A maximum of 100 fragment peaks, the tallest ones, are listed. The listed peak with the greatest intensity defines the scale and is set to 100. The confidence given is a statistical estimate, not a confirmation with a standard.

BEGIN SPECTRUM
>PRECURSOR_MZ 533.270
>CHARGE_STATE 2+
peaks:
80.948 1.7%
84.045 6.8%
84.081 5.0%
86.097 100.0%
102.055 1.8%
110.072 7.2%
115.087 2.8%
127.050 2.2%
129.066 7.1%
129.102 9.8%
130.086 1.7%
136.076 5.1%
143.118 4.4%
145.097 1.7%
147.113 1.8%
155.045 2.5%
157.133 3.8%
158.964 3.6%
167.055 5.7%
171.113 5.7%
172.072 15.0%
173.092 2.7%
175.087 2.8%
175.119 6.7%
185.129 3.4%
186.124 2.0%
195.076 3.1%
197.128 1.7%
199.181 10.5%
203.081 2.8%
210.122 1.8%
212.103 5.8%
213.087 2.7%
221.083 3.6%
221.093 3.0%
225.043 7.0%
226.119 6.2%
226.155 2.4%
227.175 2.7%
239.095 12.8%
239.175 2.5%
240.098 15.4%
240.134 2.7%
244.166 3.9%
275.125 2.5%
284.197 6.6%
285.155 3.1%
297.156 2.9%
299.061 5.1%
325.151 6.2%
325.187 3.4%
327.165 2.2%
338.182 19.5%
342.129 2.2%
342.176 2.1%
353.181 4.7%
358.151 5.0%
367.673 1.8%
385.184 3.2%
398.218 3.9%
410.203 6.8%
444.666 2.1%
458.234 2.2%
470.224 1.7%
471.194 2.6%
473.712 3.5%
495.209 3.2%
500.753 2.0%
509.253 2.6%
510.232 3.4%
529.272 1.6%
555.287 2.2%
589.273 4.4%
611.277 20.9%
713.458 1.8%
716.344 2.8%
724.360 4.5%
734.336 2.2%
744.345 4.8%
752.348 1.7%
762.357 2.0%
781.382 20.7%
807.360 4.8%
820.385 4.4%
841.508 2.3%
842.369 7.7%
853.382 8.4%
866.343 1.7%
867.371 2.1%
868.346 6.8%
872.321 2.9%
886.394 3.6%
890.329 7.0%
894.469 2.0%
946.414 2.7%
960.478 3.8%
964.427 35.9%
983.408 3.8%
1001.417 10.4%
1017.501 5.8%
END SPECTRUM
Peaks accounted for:
86.097  Imm-L/I
611.277  y5+
781.382  y7+
338.182  y2+
172.072  b2+
175.119  y1+
284.197  LGI internal
325.151  b4-NH3+
136.076  Imm-Y
724.360  y6+
510.232  y4+
285.155  b3+
155.045  b2-NH3+
342.176  b4+
894.469  y8+
Call: GNLGITGDYR
P(correct): 99%
Runners-up: n/a
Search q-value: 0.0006; From protein: PEFG-CTERM sorting domain-containing protein (NVIE_013530, A0A060HPV9); Taxon: Nitrososphaera viennensis; Neutral mass: 1064.525 Da; Peptide ends: one end was not made by the enzyme

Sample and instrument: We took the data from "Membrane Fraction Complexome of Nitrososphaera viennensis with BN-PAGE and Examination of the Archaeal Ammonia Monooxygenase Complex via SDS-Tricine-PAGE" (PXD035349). The analysed material came from Nitrososphaera viennensis EN76. Recorded for this sample: strain: EN76; material: membrane fraction; medium: freshwater medium with ammonium chloride and pyruvate; setting: continuous bioreactor culture; extract: n-dodecyl-beta-D-maltoside solubilised membrane proteins, gel bands. Protein digestion was performed with trypsin. Instrument | Q Exactive HF. Fragments with a clear isotope pattern were recalculated as singly charged ions.